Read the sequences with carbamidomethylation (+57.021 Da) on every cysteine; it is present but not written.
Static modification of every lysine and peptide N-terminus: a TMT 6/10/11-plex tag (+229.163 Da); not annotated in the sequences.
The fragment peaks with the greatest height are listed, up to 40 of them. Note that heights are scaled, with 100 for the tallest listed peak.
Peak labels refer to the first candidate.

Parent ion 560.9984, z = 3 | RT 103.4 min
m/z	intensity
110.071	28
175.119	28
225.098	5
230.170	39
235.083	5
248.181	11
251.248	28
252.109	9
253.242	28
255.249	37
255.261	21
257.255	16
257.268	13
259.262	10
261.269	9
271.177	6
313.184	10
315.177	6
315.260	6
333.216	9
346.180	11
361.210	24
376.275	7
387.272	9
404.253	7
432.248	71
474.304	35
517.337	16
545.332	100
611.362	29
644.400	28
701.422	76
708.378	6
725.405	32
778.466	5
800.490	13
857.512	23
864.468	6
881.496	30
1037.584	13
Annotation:
175.119  y1
387.272  y3
474.304  y4
611.362  y5
725.405  y6
881.496  y8
1037.584  y10
361.210  b1
432.248  b2
545.332  b3
644.400  b4
701.422  b5
800.490  b6
857.512  b7
271.177  y2-NH3
708.378  y6-NH3
864.468  y8-NH3
333.216  a1
404.253  a2
517.337  a3
225.098  int(HS)
252.109  int(NH)
313.184  int(VGVG)
110.071  H immonium
230.170  cleaved tag
Best candidate: MALVGVGVNHSVLR, probability 0.99
Mass error: +1.5 ppm; Source protein: Ubiquinol-cytochrome c reductase core protein 2a (A0A3Q2G269); Measured neutral mass: 1679.973 Da; Order not fixed by the main ion series: V12-L13

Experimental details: Sample organism: Cyprinodon variegatus. Experimental condition: run type: fraction series; material: liver; sex: male; TMT mix: 5 ethinyl estradiol 100 ng/L pools and 5 solvent control (DMSO) pools; time: 7 days exposure. Digestion: trypsin. The spectra were recorded on LTQ Orbitrap Elite.